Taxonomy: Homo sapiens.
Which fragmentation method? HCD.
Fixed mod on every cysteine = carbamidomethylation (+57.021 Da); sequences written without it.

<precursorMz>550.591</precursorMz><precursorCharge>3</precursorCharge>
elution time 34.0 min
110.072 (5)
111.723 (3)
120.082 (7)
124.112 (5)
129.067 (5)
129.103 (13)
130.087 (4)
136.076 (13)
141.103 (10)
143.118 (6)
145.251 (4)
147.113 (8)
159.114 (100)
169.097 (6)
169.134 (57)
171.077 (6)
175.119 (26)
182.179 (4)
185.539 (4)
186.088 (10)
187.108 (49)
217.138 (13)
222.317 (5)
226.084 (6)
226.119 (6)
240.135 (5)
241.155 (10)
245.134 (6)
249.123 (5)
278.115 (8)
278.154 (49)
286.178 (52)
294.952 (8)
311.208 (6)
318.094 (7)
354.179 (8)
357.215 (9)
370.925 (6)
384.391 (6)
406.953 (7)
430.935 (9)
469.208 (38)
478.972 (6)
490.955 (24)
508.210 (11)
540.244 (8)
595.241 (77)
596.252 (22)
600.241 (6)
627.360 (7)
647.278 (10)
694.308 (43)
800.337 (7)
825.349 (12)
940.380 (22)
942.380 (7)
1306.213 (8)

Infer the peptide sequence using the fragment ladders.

From precursor m/z 550.591 and charge 3+, the neutral mass comes to 1648.751 Da.

y series read C-terminus first; origin at water plus a proton (19.018):
y1 147.113: +128.095 = K
y2 278.154: +131.041 = M
y4 508.210: +230.056 = possibly D + D
y5 595.241: +87.031 = S
y6 694.308: +99.067 = V
y7 825.349: +131.041 = M
y8 940.380: +115.031 = D
How far from the last y ion to MH+? 709.38 = an unresolved gap

b series, reading in from the N-terminus, initial value a proton (1.007):
b2 187.108: +186.101 = maybe S + V; order not shown
b3 286.178: +99.070 = V
b4 357.215: +71.037 = A

From b 357.215, y 940.380 and the neutral mass: 353.17 = an unresolved gap

Combined: {186.101}VA{353.17}DMVS{230.056}MK. These steps give only the mass of each gap.

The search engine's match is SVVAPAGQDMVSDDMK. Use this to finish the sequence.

186.101 Da is SV, whose residues add up to 186.100.
353.17 Da is PAGQ, whose residues add up to 353.170.
230.056 Da is DD, whose residues add up to 230.054.
The peptide's calculated mass is 1648.744 Da.

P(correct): 0.99
Ion assignments:
* 147.113 = y(1)
* 278.154 = y(2)
* 508.210 = y(4)
* 595.241 = y(5)
* 694.308 = y(6)
* 825.349 = y(7)
* 940.380 = y(8)
* 647.278 = y(12)++
* 187.108 = b(2)
* 286.178 = b(3)
* 357.215 = b(4)
* 129.103 = y(1)-H2O
* 130.087 = y(1)-NH3
* 169.097 = b(2)-H2O
* 159.114 = a(2)
* 129.067 = int. AG
* 186.088 = int. GQ
* 226.119 = int. PAG
* 240.135 = int. APA
* 318.094 = int. SDD
* 354.179 = int. PAGQ
* 469.208 = int. PAGQD